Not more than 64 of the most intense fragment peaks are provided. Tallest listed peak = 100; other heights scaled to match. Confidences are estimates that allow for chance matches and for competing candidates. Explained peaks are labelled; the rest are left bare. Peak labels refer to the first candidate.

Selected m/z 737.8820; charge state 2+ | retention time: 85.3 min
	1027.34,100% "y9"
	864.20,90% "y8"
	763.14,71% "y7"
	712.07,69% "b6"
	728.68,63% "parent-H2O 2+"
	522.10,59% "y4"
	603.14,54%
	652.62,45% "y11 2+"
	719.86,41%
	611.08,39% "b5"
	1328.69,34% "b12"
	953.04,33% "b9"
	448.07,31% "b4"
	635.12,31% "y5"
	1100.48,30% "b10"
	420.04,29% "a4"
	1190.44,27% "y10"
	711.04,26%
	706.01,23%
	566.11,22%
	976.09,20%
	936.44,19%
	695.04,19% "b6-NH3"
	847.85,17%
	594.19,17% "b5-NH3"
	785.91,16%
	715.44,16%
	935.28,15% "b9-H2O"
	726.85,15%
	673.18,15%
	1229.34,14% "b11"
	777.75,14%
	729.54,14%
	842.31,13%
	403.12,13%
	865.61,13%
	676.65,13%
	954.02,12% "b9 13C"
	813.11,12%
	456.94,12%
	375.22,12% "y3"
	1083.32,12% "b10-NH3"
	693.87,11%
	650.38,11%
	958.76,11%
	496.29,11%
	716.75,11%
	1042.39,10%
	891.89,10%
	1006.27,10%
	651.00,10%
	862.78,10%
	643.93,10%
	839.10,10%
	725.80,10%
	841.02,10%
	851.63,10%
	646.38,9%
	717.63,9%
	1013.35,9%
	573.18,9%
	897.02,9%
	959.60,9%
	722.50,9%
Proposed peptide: GLNYYTGAIFEVK
Posterior probability: 99%
Modifications: none
Chemical formula: C70H103N15O20
Monoisotopic mass: 1473.7504 Da
Explained intensity: 58%
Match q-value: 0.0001
Precursor neutral mass: 1473.749 Da
Order not shown by the fragments: G1-L2, G7-A8

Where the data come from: Protein digestion was performed with trypsin. Which instrument and fragmentation? Orbitrap Fusion Lumos and CID. Fragment tolerance: 0.5 m/z.